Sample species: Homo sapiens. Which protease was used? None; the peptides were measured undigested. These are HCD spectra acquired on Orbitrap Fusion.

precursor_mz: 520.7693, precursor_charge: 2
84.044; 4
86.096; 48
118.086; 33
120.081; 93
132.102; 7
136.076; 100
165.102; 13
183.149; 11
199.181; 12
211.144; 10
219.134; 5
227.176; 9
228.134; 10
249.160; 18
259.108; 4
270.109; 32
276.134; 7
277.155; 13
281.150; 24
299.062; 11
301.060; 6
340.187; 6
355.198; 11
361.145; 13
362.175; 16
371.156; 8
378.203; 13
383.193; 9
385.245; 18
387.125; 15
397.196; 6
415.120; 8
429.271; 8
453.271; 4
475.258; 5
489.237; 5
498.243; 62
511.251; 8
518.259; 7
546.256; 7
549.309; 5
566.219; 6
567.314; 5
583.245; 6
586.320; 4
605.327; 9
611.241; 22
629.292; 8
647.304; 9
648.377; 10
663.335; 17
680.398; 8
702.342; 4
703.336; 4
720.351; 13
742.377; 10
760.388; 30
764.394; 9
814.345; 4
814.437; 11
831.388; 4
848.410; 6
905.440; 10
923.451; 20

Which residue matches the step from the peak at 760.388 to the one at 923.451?
Spacing 163.063 -> tyrosine (Y), residue mass 163.063.

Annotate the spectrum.
118.086 y1 +V
281.150 y2 +Y
663.335 y6
277.155 b2 +YL
378.203 b3 +T
475.258 b4 +P
647.304 b6 +GD
760.388 b7 +I
923.451 b8 +Y
629.292 b6-H2O
742.377 b7-H2O
905.440 b8-H2O
249.160 a2
270.109 internal PGD
371.156 internal TPGD
383.193 internal PGDI
546.256 internal PGDIY
86.096 imm L/I
136.076 imm Y

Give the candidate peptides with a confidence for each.
YLTPGDIYV
Posterior probability: 99%

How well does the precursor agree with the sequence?
Expected m/z 520.7686; deviation +1.4 ppm.

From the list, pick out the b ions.
b2, b3, b4, b6, b7 and b8.